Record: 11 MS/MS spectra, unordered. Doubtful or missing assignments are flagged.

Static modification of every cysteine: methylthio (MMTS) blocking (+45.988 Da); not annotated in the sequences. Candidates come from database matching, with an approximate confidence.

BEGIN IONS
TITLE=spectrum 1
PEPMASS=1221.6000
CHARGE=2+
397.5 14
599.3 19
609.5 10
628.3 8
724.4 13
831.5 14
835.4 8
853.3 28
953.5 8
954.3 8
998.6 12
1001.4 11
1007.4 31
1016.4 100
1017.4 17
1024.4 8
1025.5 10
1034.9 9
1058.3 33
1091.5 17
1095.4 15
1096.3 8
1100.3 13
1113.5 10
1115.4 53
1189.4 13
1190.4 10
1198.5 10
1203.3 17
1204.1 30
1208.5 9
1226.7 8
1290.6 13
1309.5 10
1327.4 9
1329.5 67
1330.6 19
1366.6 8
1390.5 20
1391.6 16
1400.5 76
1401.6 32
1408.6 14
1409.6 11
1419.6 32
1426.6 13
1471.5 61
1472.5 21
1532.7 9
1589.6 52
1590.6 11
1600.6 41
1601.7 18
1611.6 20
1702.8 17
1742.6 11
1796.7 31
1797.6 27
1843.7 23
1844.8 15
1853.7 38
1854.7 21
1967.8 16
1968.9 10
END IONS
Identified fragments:
1016.4 y8
1400.5 y12
1329.5 y11
1471.5 y13
1115.4 y9
1589.6 b15
1600.6 y14
1853.7 y17
1401.6 y12 iso1
1796.7 y16
853.3 y7
1797.6 y16 iso1
1854.7 y17 iso1
1472.5 y13 iso1
1330.6 y11 iso1
1601.7 y14 iso1
1017.4 y8 iso1
1091.5 y20-H2O^2
1967.8 y18
1095.4 b11-H2O
1408.6 b14-H2O
1100.3 y20^2
724.4 y6
1426.6 b14
1590.6 b15 iso1
1409.6 b14-H2O iso1
1309.5 b13-H2O
1968.9 y18 iso1
1113.5 b11
1327.4 b13
1208.5 b12-H2O
1034.9 y19^2
1024.4 b10-H2O
835.4 y7-H2O
954.3 b9-NH3
953.5 b9-H2O
Top hit: EIMTNGPVEAALTVYEDLVSYK
Confidence in the match: 0.90
Also possible: none found
Taxon: Bemisia tabaci

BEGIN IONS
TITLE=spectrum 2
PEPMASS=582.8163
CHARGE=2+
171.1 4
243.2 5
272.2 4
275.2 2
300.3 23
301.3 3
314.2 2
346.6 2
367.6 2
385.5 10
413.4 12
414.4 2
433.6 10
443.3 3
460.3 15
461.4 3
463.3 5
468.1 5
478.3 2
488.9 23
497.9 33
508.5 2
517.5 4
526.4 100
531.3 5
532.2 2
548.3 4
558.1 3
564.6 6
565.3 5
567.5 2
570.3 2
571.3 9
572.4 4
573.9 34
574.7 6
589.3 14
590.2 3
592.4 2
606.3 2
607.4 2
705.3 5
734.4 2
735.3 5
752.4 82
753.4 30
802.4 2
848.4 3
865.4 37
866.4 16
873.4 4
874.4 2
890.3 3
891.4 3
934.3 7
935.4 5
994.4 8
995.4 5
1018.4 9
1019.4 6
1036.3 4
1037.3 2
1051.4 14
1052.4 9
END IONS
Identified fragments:
526.4 y9^2
752.4 y6
865.4 y7
573.9 precursor-H2O^2
497.9 y8^2
753.4 y6 iso1
300.3 b3
488.9 y8-H2O^2
866.4 y7 iso1
460.3 y4
1051.4 y9
589.3 y5
413.4 b4
433.6 y7^2
1052.4 y9 iso1
571.3 y5-H2O
1018.4 b9
994.4 y8
1019.4 b9 iso1
735.3 y6-NH3
995.4 y8 iso1
705.3 b6
873.4 b8-NH3
548.3 a5
171.1 b2
272.2 a3
890.3 b8
461.4 y4 iso1
590.2 y5 iso1
558.1 b5-H2O
848.4 y7-NH3
891.4 b8 iso1
443.3 y4-NH3
874.4 b8-NH3 iso1
802.4 b7-NH3
414.4 b4 iso1
734.4 y6-H2O
275.2 y2
Top hit: IGELYENAKK
Confidence in the match: 0.99
Also possible: none found
Taxon: Bemisia tabaci

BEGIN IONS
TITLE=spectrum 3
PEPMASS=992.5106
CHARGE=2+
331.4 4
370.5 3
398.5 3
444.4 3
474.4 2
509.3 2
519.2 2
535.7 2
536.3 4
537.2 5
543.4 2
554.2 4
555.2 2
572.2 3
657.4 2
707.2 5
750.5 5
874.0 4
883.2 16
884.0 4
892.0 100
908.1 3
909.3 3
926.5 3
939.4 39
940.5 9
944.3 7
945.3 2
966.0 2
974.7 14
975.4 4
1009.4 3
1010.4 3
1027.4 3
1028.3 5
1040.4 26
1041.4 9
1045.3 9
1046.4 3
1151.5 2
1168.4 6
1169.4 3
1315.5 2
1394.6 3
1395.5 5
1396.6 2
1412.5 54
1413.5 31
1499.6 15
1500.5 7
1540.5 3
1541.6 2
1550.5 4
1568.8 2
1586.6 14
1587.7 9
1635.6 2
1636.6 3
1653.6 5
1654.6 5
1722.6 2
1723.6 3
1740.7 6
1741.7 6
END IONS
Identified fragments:
892.0 y17^2
1412.5 y13
939.4 y9
1413.5 y13 iso1
1040.4 y10
883.2 y17-H2O^2 or y17-NH3^2
1499.6 y14
1586.6 y15
1587.7 y15 iso1
1041.4 y10 iso1
940.5 y9 iso1
1045.3 b10
1500.5 y14 iso1
944.3 b9
1740.7 b17
1168.4 y11
1741.7 b17 iso1
1395.5 y13-NH3
1654.6 b16 iso1
1028.3 b10-NH3
1653.6 b16
554.2 b6-H2O
1540.5 b15
1027.4 b10-H2O
1169.4 y11 iso1
572.2 b6
1723.6 b17-NH3
1394.6 y13-H2O
1046.4 b10 iso1
1636.6 b16-NH3
1315.5 y12
1722.6 b17-H2O
1151.5 y11-NH3
945.3 b9 iso1
1635.6 b16-H2O
1541.6 b15 iso1
1396.6 y13-NH3 iso1
Top hit: SNPVSSPFQTPNANVLSPK
Confidence in the match: 0.99
Also possible: none found
Taxon: Bemisia tabaci

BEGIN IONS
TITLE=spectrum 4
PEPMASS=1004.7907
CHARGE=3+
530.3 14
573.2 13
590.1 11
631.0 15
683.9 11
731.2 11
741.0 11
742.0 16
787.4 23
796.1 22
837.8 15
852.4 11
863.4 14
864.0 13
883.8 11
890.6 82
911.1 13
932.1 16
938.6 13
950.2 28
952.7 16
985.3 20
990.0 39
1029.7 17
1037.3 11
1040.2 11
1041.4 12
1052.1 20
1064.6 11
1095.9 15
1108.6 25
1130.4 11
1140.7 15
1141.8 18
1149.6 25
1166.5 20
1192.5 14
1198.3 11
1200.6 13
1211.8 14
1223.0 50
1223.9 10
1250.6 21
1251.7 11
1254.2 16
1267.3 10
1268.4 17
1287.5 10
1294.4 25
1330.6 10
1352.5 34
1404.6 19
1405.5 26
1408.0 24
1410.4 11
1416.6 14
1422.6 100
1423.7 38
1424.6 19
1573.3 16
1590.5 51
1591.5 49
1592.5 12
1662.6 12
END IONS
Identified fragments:
1422.6 b13
1590.5 y14
1591.5 y14 iso1
1423.7 b13 iso1
1294.4 b24^2
1250.6 y11-NH3
1416.6 b26^2
1040.2 y9
1251.7 y11-NH3 iso1
1267.3 y11
Top hit: ILDILYATEDGFAPPEQVEGNGEQEDY
Confidence in the match: 0.60
Also possible: other (confidence 0.40)

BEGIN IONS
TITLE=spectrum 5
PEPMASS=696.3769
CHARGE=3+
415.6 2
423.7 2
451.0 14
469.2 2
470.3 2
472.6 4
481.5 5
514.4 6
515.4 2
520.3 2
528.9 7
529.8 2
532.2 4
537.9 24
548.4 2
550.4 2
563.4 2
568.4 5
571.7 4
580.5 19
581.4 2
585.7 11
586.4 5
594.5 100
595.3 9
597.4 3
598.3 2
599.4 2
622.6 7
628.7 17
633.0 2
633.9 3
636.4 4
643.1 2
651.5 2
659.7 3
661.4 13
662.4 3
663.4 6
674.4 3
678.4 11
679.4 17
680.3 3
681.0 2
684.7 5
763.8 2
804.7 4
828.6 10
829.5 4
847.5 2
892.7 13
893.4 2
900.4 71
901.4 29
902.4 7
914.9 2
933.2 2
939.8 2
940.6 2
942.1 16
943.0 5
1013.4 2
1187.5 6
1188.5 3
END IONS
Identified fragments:
594.5 b11^2
900.4 y7
901.4 y7 iso1
537.9 b10^2
628.7 b17^3
942.1 b17^2
451.0 y7^2
892.7 b16^2
585.7 b11-H2O^2 or b11-NH3^2
828.6 b15^2
1187.5 b11
636.4 b6
674.4 y5
1188.5 b11 iso1
847.5 y14^2
1013.4 y8
Top hit: HAANKNPLDLIPELEKVW
Confidence in the match: 0.90
Also possible: none found
Taxon: Bemisia tabaci

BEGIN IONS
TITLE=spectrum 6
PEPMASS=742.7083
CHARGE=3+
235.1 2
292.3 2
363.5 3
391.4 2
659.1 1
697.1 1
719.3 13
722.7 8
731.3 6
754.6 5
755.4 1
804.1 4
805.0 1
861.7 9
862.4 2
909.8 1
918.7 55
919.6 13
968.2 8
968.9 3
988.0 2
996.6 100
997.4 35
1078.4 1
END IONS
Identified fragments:
996.6 y17^2
918.7 y15^2
719.3 b7
861.7 y14^2
754.6 y12^2
804.1 y13^2
292.3 b3
Top hit: AYGVNDVDVFQTVDLWEKK
Confidence in the match: 0.90
Also possible: none found
Taxon: Bemisia tabaci

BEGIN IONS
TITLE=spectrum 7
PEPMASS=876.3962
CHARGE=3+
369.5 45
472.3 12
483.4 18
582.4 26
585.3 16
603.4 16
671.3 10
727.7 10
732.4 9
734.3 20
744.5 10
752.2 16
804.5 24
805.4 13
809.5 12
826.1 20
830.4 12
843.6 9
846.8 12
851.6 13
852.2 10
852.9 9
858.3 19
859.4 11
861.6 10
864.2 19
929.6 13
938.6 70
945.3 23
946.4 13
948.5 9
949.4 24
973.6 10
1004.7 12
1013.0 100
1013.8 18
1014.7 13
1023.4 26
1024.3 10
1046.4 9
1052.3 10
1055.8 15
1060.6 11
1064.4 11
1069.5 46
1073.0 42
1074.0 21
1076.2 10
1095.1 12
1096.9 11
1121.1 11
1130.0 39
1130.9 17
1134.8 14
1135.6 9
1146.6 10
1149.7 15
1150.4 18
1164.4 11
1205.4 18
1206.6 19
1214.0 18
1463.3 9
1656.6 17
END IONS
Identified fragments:
1013.0 y18^2
938.6 y17^2
1069.5 y19^2
369.5 y3
1073.0 b20^2
1130.0 b21^2
1023.4 b19^2 or a10
582.4 y5
945.3 y8
734.3 b7-H2O
483.4 y4
1214.0 y22^2
585.3 b6-H2O
603.4 b6
752.2 b7
946.4 y8 iso1
472.3 b5-H2O
830.4 y7
1121.1 b21-H2O^2
1146.6 b11-H2O
732.4 y13^2
Top hit: SISAMLCPTTLGQTTMDCVVNPPR
Confidence in the match: 0.99
Also possible: none found
Taxon: Bemisia tabaci

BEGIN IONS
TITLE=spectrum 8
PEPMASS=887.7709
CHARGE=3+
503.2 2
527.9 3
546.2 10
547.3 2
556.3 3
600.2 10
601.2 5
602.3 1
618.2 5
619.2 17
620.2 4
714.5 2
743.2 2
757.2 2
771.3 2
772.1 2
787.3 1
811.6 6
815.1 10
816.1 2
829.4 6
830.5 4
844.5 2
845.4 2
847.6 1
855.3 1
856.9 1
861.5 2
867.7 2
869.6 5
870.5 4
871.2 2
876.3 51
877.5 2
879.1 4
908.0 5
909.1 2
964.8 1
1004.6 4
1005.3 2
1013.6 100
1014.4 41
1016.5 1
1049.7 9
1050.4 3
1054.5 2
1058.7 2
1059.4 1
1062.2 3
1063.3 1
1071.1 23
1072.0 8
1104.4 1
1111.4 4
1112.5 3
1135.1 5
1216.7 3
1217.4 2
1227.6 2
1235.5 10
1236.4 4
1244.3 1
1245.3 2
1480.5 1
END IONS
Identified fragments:
1013.6 y18^2
1071.1 y19^2
619.2 b5-NH3
546.2 y4
1235.5 b22-H2O^2 or b22-NH3^2
815.1 y15^2
1049.7 b19-H2O^2
618.2 b5-H2O
1135.1 y20^2
620.2 b5-NH3 iso1
1111.4 y10
1216.7 y21^2
1112.5 y10 iso1
556.3 y10^2
527.9 y9^2
547.3 y4 iso1
1054.5 y9
Top hit: QTYKDPNWSGPYLGPKPADENKR
Confidence in the match: 0.99
Also possible: none found
Taxon: Bemisia tabaci

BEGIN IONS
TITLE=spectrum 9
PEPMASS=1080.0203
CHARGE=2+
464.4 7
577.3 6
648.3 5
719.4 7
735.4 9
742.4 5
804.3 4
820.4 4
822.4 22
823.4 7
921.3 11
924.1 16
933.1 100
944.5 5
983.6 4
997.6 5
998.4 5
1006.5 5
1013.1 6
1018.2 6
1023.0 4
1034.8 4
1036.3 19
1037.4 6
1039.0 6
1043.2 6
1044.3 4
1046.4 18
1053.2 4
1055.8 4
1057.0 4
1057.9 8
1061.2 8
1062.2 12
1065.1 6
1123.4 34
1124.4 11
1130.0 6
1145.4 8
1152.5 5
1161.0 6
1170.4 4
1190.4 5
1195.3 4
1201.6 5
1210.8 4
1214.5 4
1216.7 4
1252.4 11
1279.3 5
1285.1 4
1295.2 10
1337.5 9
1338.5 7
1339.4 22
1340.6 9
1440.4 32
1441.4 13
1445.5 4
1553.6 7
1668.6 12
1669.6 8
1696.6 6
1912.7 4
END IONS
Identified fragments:
933.1 y18^2
1123.4 y11
1440.4 y14
1339.4 y13
822.4 y8
1036.3 b9 or y10
924.1 y18-H2O^2
1441.4 y14 iso1
1668.6 y16
921.3 y9
1124.4 y11 iso1
1252.4 y12
1337.5 b12
1340.6 y13 iso1
735.4 y7
1669.6 y16 iso1
823.4 y8 iso1
1553.6 y15
1338.5 b12 iso1
648.3 y6
1006.5 y19^2
804.3 y8-H2O
Top hit: FFPVDITSESDVSSALTDTK
Confidence in the match: 0.99
Also possible: none found
Taxon: Bemisia tabaci

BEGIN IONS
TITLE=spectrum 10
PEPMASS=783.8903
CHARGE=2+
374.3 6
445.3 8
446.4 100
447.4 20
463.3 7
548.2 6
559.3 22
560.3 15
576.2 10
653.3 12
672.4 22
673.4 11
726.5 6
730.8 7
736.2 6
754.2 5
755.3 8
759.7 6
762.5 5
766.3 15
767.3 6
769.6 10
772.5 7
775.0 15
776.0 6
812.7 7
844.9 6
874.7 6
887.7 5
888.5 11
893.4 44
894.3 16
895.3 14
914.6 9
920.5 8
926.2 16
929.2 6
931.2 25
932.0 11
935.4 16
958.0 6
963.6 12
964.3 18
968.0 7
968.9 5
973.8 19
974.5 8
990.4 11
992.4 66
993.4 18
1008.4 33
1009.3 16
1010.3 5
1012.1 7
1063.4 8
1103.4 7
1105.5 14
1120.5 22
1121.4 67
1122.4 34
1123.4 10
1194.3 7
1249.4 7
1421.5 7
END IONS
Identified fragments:
446.4 y4
1121.4 b10
1122.4 b10 iso1
1008.4 b9
672.4 y6
559.3 y5
1120.5 y10
1009.3 b9 iso1
775.0 precursor-H2O^2
653.3 b6
990.4 b9-H2O
673.4 y6 iso1
914.6 y8
1063.4 y9
1249.4 y11
754.2 a7
Top hit: FGLEGCEILIPAMK
Confidence in the match: 0.99
Also possible: none found
Taxon: Bemisia tabaci

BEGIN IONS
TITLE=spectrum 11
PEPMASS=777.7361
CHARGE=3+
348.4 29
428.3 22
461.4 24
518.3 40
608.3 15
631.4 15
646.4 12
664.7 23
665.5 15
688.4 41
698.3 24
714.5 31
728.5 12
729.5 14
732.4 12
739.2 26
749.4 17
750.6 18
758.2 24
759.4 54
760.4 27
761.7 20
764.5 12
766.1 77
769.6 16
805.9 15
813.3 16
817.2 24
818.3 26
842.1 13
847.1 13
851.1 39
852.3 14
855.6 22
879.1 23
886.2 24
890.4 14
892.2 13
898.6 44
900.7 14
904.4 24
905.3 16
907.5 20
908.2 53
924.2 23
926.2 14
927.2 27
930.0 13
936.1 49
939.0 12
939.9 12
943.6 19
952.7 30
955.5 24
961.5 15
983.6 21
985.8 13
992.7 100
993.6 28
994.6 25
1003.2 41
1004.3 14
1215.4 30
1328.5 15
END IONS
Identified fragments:
992.7 b19^2
936.1 b18^2
898.6 b17-H2O^2
688.4 y7
1003.2 y20^2
518.3 y5
851.1 b16^2
714.5 b13^2
1215.4 b11
952.7 y19^2
817.2 y8
904.4 y9
758.2 b14^2
461.4 y4
664.7 b12^2
428.3 b3
983.6 b19-H2O^2
907.5 b17^2
905.3 y9 iso1
608.3 b11^2
631.4 y6
1328.5 b12
926.2 b8
Top hit: YYTPSNTVFAAIVSEGIGLNSK
Confidence in the match: 0.99
Also possible: none found
Taxon: Bemisia tabaci

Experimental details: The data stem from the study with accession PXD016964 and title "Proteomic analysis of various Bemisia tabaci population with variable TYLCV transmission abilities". The sample derives from Bemisia tabaci. Experimental condition: material: whole adult insects; medium: cotton seedlings. Digestion of the proteins employed trypsin. MS/MS acquired on LTQ Orbitrap Velos. Low-resolution MS/MS; allow 0.5 m/z on fragment masses.